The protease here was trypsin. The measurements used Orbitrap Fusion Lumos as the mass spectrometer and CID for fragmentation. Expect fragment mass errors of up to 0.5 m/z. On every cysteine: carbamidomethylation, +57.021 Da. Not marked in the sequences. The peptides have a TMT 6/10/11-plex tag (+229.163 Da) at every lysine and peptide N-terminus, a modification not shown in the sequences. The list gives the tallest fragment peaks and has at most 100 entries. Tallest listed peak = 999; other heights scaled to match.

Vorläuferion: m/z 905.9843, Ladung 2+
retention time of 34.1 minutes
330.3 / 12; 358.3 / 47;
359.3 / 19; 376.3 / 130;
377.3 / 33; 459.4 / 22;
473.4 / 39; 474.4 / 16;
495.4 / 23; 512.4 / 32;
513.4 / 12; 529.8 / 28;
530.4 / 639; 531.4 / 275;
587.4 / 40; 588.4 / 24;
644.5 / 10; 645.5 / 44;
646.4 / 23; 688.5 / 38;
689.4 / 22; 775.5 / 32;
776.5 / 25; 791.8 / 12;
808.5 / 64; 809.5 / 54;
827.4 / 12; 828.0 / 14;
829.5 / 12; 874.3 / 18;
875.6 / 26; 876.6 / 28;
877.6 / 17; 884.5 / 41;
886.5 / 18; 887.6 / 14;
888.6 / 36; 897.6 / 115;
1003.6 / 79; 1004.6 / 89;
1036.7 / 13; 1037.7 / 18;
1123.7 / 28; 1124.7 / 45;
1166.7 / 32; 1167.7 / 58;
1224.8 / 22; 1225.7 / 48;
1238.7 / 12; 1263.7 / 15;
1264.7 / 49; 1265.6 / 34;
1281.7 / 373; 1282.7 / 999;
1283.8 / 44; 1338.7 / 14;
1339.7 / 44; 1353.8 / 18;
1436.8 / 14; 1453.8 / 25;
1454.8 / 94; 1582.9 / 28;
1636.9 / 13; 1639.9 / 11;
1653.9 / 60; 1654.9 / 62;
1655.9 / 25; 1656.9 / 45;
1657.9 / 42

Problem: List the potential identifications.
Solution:
* QTQTSEVYDGPK | 0.99

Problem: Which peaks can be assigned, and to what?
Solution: 530.4 (y3); 1281.7 (b9); 531.4 (y3 M+1); 376.3 (y1); 1003.6 (b7); 808.5 (y5); 1264.7 (b9-NH3); 358.3 (b1); 645.5 (y4); 587.4 (b3); 473.4 (y2); 688.5 (b4); 1265.6 (b9-NH3 M+1); 377.3 (y1 M+1); 775.5 (b5); 512.4 (y3-H2O); 1166.7 (b8); 1123.7 (y8); 876.6 (a6); 1453.8 (y11); 646.4 (y4 M+1); 689.4 (b4 M+1); 1224.8 (y9); 459.4 (b2); 886.5 (b6-H2O); 474.4 (y2 M+1); 1263.7 (b9-H2O); 1338.7 (b10); 330.3 (a1)

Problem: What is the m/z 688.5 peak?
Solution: The peak at m/z 688.5 comes from b4, that is, the first 4 residues (QTQT), charge 1+.

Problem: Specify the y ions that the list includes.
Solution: y1, y2, y3, y4, y5, y8, y9 and y11.